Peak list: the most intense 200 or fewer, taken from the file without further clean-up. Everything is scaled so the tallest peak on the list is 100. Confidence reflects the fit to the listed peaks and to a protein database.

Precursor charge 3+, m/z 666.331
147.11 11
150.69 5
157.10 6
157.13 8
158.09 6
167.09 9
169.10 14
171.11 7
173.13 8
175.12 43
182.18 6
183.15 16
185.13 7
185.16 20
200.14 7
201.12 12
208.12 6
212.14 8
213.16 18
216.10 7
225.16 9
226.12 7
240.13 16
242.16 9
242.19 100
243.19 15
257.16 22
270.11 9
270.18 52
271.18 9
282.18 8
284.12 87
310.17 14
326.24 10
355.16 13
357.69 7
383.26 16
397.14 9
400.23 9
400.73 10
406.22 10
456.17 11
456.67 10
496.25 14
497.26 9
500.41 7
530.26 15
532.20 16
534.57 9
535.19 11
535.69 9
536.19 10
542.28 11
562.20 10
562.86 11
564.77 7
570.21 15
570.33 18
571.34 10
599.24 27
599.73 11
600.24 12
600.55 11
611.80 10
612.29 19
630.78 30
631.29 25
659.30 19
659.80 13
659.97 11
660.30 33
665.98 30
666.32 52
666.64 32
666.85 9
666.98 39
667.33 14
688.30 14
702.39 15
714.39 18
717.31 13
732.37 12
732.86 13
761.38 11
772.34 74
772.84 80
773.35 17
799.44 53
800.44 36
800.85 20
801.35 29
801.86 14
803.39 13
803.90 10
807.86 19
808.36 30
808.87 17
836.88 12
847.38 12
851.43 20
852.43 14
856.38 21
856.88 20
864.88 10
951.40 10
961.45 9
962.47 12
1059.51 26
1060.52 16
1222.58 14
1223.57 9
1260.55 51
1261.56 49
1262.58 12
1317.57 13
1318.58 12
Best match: (cam)-VILAPADPSDEAQHWYK
ID confidence: 85%
Theoretical neutral mass: 1995.9690 Da | Bond coverage: 11 of 16 | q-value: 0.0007
Ions assigned: 147.11 [y1], 157.10 [b1], 240.13 [internal APA], 242.19 [a2], 243.19 [a2 isotope], 270.18 [b2], 271.18 [b2 isotope], 282.18 [internal LAP], 284.12 [internal PAD], 310.17 [y2], 355.16 [internal APAD], 383.26 [b3], 496.25 [y3], 497.26 [y3 isotope], 630.78 [y10++], 631.29 [y10++ isotope], 688.30 [y11++], 761.38 [y5], 772.34 [y13++], 772.84 [y13++ isotope], 773.35 [y13++ 2nd isotope], 807.86 [y14++], 808.36 [y14++ isotope], 808.87 [y14++ 2nd isotope], 961.45 [y7], 1260.55 [y10], 1261.56 [y10 isotope]

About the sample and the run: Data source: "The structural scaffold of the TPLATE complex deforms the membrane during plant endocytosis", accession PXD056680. Material from Arabidopsis thaliana was analysed. Protein cleavage by trypsin.